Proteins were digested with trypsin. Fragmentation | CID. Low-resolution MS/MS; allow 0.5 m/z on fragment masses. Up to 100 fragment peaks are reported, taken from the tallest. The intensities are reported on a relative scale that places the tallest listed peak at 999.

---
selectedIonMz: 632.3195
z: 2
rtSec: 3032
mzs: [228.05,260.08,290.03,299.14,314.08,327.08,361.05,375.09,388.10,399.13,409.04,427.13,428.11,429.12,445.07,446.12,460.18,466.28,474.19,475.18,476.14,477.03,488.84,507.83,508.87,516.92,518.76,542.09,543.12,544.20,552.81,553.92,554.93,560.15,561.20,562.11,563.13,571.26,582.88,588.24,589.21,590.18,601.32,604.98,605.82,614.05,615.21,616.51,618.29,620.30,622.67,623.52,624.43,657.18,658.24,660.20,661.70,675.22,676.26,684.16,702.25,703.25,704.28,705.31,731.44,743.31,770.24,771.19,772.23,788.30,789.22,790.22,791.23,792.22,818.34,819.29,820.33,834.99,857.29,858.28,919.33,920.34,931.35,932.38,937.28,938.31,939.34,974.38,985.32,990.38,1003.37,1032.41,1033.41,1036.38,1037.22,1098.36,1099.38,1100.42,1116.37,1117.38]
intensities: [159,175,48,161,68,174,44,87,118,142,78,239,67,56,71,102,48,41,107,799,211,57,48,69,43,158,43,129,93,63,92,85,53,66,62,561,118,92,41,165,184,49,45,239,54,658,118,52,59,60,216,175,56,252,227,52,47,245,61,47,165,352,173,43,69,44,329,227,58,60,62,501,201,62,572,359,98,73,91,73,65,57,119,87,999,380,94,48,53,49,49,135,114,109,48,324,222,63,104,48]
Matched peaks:
290.03	y2
361.05	y3
475.18	y4
562.11	y5
675.22	y6
790.22	y7
937.28	y8
1036.38	y9
228.05	b3
327.08	b4
474.19	b5
589.21	b6
702.25	b7
789.22	b8
974.38	b10
657.18	y6-H2O
919.33	y8-H2O
571.26	b6-H2O
299.14	a4
446.12	a5
476.14	y4 M+1
563.13	y5 M+1
590.18	b6 M+1
676.26	y6 M+1
791.23	y7 M+1
938.31	y8 M+1
1037.22	y9 M+1
Proposed peptide: VGAVFDISNADR (99%)
Molecular formula: C54H86N16O19
Precursor mass error: -0.8 ppm
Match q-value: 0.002
Precursor neutral mass: 1262.624 Da
Cleavage: one end was not made by the enzyme